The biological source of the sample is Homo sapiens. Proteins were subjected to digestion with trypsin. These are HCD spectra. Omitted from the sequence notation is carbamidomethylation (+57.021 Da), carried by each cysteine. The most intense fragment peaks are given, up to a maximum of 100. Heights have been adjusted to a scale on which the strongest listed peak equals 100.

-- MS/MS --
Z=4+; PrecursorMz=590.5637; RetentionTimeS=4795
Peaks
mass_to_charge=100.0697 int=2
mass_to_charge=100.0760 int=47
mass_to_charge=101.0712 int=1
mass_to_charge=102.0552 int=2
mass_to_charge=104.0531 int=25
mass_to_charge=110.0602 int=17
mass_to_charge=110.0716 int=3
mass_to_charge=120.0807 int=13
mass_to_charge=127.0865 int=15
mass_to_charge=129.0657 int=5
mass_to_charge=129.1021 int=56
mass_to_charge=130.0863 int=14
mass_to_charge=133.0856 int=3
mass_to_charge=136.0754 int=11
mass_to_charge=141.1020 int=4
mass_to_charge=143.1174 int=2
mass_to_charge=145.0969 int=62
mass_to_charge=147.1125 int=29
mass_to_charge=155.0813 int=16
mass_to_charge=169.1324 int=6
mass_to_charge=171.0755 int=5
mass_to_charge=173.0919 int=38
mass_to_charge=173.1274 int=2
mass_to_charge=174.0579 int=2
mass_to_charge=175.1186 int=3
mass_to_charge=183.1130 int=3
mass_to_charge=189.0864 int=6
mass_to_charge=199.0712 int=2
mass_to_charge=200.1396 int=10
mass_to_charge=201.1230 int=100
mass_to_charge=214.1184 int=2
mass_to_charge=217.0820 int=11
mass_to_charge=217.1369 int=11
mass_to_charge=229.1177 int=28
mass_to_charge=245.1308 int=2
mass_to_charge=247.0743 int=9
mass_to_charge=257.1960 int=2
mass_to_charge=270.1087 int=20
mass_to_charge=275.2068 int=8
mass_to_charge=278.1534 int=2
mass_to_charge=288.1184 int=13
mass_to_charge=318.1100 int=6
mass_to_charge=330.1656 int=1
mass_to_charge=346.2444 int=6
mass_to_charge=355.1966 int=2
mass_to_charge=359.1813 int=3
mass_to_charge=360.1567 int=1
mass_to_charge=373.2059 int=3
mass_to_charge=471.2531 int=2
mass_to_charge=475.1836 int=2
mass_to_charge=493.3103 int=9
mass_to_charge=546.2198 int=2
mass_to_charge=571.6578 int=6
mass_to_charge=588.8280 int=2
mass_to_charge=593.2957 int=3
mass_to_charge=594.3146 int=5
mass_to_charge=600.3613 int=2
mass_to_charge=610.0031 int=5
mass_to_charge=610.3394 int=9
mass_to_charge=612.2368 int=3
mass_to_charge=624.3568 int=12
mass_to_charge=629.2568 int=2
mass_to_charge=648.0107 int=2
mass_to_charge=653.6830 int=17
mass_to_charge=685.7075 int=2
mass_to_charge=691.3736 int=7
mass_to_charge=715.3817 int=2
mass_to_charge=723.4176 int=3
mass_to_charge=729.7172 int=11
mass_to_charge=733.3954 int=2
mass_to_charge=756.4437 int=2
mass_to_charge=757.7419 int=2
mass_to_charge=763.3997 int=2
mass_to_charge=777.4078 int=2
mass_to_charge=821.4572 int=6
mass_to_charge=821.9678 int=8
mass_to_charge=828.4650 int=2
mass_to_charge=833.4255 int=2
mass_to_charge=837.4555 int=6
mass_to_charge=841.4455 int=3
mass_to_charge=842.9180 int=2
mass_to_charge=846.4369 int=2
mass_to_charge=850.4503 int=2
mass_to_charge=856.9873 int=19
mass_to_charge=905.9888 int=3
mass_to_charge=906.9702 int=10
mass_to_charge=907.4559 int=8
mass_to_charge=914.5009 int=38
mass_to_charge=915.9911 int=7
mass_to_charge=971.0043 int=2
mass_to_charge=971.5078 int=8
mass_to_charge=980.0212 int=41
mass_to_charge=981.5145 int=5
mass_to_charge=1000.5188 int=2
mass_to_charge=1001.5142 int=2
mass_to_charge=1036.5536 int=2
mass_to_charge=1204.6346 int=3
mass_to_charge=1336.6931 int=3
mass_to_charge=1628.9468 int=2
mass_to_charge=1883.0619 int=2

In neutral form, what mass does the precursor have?
Take the m/z, subtract 1.00728, multiply what remains by 4, and you get 2358.226 Da.

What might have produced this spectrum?
1) ATDIMDAMLRKLYNVMFAKK (0.99)

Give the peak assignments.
{"104.05": "immonium M", "120.08": "immonium F", "129.10": "y1-H2O", "130.09": "y1-NH3", "136.08": "immonium Y", "145.10": "a2", "147.11": "y1", "155.08": "b2-H2O", "173.09": "b2", "189.09": "internal-TD-CO", "199.07": "internal-TD-H2O", "200.14": "internal-AK", "201.12": "internal-DI-CO", "214.12": "internal-NV", "217.08": "internal-TD", "217.14": "internal-IM-CO", "229.12": "internal-DI", "245.13": "internal-IM", "247.07": "internal-MD", "257.20": "y2-H2O", "270.11": "b3-H2O", "275.21": "y2", "288.12": "b3", "318.11": "internal-MDA", "330.17": "internal-TDI", "346.24": "y3", "360.16": "internal-DIM", "475.18": "internal-DIMD", "493.31": "y4", "571.66": "y14^3", "610.00": "y15^3", "610.34": "y15^3+i", "624.36": "y5", "629.26": "b6-H2O", "653.68": "y16^3", "691.37": "y17^3", "723.42": "y6", "729.72": "y18^3", "763.40": "y19^3", "821.46": "y13^2", "837.46": "y7", "856.99": "y14^2", "905.99": "y15-NH3^2", "914.50": "y15^2", "971.00": "y16-H2O^2", "971.51": "y16-NH3^2", "980.02": "y16^2", "1000.52": "y8", "1001.51": "y8+i", "1036.55": "y17^2"}

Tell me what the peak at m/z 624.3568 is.
m/z 624.3568 represents y5, namely the last 5 residues (MFAKK), charge 1+.